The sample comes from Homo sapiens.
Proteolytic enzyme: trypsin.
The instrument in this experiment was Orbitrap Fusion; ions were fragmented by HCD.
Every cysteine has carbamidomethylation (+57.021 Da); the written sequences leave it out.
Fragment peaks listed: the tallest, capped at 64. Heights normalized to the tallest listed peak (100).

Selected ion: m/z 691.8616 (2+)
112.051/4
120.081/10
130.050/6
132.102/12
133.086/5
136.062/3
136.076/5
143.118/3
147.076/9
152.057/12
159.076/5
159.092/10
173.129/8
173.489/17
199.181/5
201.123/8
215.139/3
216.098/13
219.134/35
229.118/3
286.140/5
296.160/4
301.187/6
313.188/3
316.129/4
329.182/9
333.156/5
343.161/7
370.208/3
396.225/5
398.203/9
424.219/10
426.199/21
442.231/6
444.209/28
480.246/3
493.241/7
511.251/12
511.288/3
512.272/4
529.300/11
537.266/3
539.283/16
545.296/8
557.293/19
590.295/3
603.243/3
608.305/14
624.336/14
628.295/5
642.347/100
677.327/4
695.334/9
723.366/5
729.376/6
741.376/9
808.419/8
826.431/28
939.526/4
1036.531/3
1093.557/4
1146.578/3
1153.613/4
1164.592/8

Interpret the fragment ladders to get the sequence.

Precursor neutral mass is 1381.709 Da (m/z 691.8616, charge state 2+).

Start at 19.018 (water plus a proton) and follow the y series from the C-terminus:
y1 132.102: +113.084 = L/I
y2 219.134: +87.032 = S
y? 545.296: +326.162 = an open gap
y? 642.347: +97.051 = P
y? 729.376: +87.029 = S
y? 826.431: +97.055 = P
From the last y ion up to MH+: 556.28 = an open gap

From a start of one proton (1.007), the b ions read from the N-terminal end:
b2 159.076: +158.069 = a gap, perhaps A + S, or G + T
b3 216.098: +57.022 = G
b4 329.182: +113.084 = L/I
b5 444.209: +115.027 = D
b6 557.293: +113.084 = L/I
b8 741.376: +184.083 = a gap, perhaps P + S
b? 1036.531: +295.155 = an open gap
b? 1093.557: +57.026 = G
b? 1164.592: +71.035 = A
Last b -> MH+ - H2O (whole peptide): 200.11 = a gap, perhaps L/I + S, or T + V

Given the precursor mass, the b ion at 1036.531 and the y ion at 545.296 break bonds that are 198.10 apart: a gap, perhaps P + T

From these steps alone: <gap 158.069>GLDLPSP<gap 198.10>GASL. L is written for L/I.

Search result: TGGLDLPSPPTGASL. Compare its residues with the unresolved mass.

158.069 Da is TG, whose residues add up to 158.069.
198.10 Da is PT, whose residues add up to 198.100.
The peptide's calculated mass is 1381.709 Da.

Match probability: 99%
Annotation: [(132.102, "y(1)"), (219.134, "y(2)"), (545.296, "y(6)"), (642.347, "y(7)"), (729.376, "y(8)"), (826.431, "y(9)"), (159.076, "b(2)"), (216.098, "b(3)"), (329.182, "b(4)"), (444.209, "b(5)"), (557.293, "b(6)"), (741.376, "b(8)"), (1036.531, "b(11)"), (1093.557, "b(12)"), (1164.592, "b(13)"), (201.123, "y(2)-H2O"), (624.336, "y(7)-H2O"), (808.419, "y(9)-H2O"), (426.199, "b(5)-H2O"), (539.283, "b(6)-H2O"), (723.366, "b(8)-H2O"), (1146.578, "b(13)-H2O"), (301.187, "a(4)"), (529.300, "a(6)"), (229.118, "int LD"), (286.140, "int GLD"), (296.160, "int PPT"), (343.161, "int GGLD"), (424.219, "int PPTGA"), (480.246, "int PSPPT"), (511.251, "int PPTGAS"), (537.266, "int PSPPTG")]